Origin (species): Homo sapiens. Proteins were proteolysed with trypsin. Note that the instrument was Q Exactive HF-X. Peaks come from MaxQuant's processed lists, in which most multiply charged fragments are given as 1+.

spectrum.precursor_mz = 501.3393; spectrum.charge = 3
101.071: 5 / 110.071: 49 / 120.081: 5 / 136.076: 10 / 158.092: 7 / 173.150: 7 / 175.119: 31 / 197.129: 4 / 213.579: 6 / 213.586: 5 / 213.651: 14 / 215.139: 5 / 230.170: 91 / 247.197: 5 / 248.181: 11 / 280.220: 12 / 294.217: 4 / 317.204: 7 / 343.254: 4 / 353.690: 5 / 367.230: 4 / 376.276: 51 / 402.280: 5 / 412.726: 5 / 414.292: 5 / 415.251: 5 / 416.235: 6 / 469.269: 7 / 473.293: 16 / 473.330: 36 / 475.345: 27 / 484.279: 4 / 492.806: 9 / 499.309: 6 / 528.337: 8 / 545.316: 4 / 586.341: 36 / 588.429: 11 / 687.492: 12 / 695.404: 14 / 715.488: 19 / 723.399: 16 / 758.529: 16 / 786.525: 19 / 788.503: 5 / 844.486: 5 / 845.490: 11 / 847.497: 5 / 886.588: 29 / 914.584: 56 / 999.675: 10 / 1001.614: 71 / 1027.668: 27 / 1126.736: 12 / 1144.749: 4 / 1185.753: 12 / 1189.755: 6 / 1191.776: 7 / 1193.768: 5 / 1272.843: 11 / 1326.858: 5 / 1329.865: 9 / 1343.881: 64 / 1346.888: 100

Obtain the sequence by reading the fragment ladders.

Precursor record: m/z 501.3393 | charge 3+ | neutral mass 1500.996 Da.

y fragments, read from the C-terminus, starting with one water and one proton (19.018):
y1 376.276: +357.258 = K(+229.16)
y2 475.345: +99.069 = V
y3 588.429: +113.084 = L/I
Beyond the last y ion, up to the whole peptide (MH+): 913.57 = a gap of unknown composition

Start at 1.007 (a proton) and follow the b series from the N-terminus:
b2 715.488: +714.481 = a gap that may be K(+229.16) + Q, after taking off the terminal +229.16 (this step gives no order)
b3 786.525: +71.037 = A
b4 914.584: +128.059 = Q
b5 1027.668: +113.084 = L/I
b6 1126.736: +99.068 = V
Taking water and the last b ion from MH+ leaves 357.26 = K(+229.16)

That gives <gap 714.481>AQLVK[TMT6plex]; these steps do not settle the rest. Read L as L or I.

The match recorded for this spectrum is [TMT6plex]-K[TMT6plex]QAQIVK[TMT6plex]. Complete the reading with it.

714.481 = [TMT6plex]-K[TMT6plex]Q (calculated 714.479)
Whole peptide: calculated 1500.996 Da, measured 1500.996.

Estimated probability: 99%
Fragment ions:
230.170,cleaved tag
914.584,b4
376.276,y1
886.588,a4
475.345,y2
1027.668,b5
786.525,b3
715.488,b2
758.529,a3
687.492,a2
1126.736,b6
588.429,y3
999.675,a5
101.071,imm. Q
294.217,b1++